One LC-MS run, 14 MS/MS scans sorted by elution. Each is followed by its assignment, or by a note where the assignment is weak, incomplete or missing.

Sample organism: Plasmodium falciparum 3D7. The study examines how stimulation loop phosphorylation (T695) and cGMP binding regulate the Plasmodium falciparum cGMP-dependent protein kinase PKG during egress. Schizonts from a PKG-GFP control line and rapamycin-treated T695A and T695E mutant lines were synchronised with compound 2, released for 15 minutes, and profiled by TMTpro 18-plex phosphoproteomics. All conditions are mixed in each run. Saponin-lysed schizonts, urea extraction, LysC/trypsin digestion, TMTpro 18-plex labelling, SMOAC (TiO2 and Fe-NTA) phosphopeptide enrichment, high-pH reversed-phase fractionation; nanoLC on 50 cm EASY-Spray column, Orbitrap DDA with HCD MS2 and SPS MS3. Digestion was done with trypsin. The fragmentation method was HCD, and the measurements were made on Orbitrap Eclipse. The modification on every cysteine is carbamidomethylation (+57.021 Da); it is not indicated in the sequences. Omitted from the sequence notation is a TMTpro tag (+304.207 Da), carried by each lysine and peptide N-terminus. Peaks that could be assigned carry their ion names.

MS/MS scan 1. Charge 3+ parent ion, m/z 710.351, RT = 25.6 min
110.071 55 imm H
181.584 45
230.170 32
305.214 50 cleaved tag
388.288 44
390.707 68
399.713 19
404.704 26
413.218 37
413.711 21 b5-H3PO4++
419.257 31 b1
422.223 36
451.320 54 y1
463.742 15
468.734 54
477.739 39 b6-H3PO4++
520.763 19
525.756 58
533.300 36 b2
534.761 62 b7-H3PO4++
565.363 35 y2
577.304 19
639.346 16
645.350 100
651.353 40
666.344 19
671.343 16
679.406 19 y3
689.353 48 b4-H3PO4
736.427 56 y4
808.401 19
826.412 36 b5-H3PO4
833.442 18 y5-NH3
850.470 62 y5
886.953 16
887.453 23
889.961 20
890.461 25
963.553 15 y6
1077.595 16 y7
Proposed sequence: NNS(ph)SHQNINGNNK
Confidence: 60%
Could also be: NNSS(ph)HQNINGNNK 40%

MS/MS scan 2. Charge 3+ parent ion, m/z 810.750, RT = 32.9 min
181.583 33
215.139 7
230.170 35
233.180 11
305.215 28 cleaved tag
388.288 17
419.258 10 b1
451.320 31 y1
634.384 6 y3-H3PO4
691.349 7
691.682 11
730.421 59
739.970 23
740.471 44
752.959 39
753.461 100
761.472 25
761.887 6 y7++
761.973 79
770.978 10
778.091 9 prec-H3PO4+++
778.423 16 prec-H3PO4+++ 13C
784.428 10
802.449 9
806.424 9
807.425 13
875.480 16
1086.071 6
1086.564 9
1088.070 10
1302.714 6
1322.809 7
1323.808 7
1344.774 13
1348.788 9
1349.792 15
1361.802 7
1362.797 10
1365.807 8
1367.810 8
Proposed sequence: NTTTGEENKDS(ph)NK
Confidence: 50%
Could also be: NT(ph)TTGEENKDSNK 15%; NTT(ph)TGEENKDSNK 10%; NTTT(ph)GEENKDSNK 5%

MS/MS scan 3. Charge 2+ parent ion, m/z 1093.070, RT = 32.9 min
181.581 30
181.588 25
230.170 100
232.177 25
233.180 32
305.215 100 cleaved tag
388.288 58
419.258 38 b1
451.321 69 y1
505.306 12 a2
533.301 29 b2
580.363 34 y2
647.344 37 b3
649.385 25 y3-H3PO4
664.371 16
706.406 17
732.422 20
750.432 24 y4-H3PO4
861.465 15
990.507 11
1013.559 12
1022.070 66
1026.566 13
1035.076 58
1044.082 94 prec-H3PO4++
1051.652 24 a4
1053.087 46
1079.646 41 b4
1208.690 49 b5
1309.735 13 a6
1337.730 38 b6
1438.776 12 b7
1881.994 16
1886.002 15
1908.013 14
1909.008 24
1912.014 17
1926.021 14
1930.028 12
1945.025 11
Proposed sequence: NNNKEETS(ph)EK
Confidence: 99%
Could also be: none in contention
Matched intensity: 49%

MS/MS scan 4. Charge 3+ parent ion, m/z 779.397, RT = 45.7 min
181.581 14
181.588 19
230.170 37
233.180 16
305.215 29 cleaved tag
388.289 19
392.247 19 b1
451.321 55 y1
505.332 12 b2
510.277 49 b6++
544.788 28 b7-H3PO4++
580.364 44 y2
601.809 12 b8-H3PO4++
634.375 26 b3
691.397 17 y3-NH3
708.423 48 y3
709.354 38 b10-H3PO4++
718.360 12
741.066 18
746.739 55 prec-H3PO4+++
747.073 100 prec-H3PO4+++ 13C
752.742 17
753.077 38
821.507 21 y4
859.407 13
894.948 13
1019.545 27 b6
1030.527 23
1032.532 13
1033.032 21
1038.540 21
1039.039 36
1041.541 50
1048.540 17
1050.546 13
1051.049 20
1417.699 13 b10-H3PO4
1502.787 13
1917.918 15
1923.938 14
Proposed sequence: SLERNDS(ph)NTNIQEK
Confidence: 99%
Could also be: none in contention
Matched intensity: 56%

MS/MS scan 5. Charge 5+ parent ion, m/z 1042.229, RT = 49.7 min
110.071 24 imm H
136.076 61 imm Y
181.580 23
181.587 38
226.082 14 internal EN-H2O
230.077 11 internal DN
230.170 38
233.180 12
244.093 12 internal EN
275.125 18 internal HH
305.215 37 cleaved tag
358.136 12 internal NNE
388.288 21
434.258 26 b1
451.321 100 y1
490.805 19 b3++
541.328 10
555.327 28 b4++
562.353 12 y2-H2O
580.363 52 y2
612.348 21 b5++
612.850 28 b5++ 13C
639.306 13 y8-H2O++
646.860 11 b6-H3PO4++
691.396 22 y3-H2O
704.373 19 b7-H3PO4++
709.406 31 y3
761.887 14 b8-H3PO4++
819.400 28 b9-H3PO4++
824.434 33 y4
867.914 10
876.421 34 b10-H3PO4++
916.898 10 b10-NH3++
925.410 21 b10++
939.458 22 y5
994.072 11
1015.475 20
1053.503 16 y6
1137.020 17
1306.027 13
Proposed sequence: ENKENS(ph)DDDNYNNEIYS(ph)DNDHHHNDDNQNDDEEK
Confidence: 60%
Could also be: ENKENS(ph)DDDNYNNEIY(ph)SDNDHHHNDDNQNDDEEK 25%; ENKENS(ph)DDDNY(ph)NNEIYSDNDHHHNDDNQNDDEEK 5%

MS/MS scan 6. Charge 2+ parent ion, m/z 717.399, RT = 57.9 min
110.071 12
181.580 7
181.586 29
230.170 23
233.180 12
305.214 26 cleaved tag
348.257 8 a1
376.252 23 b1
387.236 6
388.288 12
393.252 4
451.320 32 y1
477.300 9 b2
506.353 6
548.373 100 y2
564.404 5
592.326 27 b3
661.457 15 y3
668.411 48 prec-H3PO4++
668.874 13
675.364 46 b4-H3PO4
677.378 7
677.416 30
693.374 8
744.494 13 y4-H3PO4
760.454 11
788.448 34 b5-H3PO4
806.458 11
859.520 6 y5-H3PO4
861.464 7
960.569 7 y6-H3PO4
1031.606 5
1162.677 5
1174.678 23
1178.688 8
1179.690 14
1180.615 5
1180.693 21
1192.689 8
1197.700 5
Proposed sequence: ATDT(ph)IPK
Confidence: 90%
Could also be: ATDT(ph)LPK 5%
Matched intensity: 57%

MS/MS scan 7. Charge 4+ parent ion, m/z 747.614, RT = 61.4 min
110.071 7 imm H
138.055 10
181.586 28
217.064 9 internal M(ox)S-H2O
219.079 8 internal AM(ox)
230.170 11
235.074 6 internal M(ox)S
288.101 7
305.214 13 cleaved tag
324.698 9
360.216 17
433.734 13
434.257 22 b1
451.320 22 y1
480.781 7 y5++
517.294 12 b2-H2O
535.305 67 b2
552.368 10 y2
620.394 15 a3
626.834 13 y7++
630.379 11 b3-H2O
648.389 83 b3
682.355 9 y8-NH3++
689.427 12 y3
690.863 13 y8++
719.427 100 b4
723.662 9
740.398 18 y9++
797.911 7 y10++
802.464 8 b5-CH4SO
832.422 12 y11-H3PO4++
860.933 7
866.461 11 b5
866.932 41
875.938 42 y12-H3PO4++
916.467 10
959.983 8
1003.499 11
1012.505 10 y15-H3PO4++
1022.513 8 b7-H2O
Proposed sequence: ETIAM(ox)SSVSS(ph)DVQYERDHTK
Confidence: 90%
Could also be: ETIAM(ox)SSVS(ph)SDVQYERDHTK 5%
Matched intensity: 75%

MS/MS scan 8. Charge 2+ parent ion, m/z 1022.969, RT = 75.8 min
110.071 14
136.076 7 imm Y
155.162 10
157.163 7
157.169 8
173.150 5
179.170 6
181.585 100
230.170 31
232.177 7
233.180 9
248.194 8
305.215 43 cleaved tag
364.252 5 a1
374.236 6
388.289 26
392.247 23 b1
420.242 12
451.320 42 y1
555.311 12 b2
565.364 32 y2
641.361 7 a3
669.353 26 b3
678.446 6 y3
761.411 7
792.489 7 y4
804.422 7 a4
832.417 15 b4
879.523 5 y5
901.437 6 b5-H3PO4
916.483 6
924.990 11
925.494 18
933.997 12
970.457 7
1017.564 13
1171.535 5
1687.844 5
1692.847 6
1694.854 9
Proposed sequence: SYNYS(ph)S(ph)SNINK
Confidence: 90%
Could also be: none in contention
Matched intensity: 41%

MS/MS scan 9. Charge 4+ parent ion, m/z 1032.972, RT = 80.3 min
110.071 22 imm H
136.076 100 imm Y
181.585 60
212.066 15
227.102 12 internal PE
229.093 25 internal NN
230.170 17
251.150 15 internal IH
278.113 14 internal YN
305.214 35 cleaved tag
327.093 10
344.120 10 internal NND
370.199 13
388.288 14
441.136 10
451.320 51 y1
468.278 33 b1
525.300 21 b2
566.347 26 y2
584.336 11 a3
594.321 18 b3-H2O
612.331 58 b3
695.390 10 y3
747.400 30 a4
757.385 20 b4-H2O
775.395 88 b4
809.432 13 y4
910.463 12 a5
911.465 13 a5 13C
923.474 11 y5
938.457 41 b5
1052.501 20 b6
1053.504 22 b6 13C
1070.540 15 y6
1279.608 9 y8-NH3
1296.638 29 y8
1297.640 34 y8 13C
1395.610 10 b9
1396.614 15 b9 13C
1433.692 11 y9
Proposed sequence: YGSYYNNNDIS(ph)NSNNNNIHLHPEFNNEDK
Confidence: 55%
Could also be: YGSYYNNNDISNS(ph)NNNNIHLHPEFNNEDK 45%

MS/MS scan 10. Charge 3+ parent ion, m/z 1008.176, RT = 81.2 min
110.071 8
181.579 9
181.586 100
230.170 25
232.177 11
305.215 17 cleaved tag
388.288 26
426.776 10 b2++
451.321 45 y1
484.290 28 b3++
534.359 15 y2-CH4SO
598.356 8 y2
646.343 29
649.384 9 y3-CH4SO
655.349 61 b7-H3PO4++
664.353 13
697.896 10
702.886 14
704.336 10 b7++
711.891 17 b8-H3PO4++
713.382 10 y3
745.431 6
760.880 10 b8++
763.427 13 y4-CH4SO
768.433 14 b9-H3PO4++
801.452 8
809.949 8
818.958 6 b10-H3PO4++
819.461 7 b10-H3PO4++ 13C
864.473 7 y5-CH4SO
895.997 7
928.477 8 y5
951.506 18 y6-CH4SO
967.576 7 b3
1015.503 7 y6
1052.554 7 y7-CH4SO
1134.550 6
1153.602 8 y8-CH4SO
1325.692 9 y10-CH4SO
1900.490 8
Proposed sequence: KDDASS(ph)DILTATTSTNDM(ox)K
Confidence: 55%
Could also be: KDDAS(ph)SDILTATTSTNDM(ox)K 45%

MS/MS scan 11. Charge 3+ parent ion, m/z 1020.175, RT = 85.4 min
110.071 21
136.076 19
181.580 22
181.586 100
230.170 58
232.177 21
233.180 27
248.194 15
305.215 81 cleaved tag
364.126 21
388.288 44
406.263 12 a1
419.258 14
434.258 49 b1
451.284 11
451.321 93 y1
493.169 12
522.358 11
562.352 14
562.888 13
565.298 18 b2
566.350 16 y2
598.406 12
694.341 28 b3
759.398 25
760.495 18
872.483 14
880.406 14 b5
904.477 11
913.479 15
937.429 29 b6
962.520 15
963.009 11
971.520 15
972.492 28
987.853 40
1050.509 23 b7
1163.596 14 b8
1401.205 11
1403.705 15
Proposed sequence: EMEGEGILNGSS(ph)KVDEEDK
Confidence: 50%
Could also be: EMEGEGILNGS(ph)SKVDEEDK 50%

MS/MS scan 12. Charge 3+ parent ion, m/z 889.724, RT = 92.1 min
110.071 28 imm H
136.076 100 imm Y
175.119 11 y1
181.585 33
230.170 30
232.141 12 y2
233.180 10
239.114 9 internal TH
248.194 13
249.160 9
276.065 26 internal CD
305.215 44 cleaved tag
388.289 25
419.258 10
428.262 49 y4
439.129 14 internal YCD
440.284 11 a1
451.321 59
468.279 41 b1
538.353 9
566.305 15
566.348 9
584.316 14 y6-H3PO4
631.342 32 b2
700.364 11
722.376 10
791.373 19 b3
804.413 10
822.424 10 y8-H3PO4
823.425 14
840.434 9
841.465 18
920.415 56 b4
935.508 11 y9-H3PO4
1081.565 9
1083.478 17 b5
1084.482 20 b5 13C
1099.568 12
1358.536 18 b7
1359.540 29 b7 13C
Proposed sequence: YYCEYCDIYLTHSS(ph)PVGR
Confidence: 75%
Could also be: YYCEYCDIYLTHS(ph)SPVGR 15%

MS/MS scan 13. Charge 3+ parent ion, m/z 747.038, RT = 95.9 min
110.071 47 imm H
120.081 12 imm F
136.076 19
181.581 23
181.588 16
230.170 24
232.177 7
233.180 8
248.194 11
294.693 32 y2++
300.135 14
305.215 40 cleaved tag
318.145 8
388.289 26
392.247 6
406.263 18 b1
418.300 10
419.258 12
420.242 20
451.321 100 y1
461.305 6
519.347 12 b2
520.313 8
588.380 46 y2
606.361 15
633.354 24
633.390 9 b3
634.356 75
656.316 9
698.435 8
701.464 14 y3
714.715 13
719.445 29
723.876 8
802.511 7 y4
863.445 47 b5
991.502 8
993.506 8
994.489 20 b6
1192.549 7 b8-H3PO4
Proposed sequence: TLNDDMES(ph)FTLHK
Confidence: 99%
Could also be: none in contention
Matched intensity: 50%

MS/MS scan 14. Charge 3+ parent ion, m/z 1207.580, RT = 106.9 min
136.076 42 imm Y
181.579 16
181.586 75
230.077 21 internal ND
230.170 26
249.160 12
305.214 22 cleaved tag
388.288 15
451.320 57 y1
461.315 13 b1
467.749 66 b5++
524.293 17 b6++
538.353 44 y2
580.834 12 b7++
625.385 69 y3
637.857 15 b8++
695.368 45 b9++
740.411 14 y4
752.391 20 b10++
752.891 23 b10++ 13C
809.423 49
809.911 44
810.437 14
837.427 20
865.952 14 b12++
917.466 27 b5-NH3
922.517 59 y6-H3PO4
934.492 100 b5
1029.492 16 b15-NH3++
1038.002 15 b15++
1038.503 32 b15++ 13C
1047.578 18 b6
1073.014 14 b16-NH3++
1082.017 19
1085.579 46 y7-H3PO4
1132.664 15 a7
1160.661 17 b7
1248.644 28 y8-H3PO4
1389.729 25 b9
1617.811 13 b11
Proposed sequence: RQTEDILNDNNINDDSLYYLS(ph)DSSK
Confidence: 99%
Could also be: none in contention
Matched intensity: 76%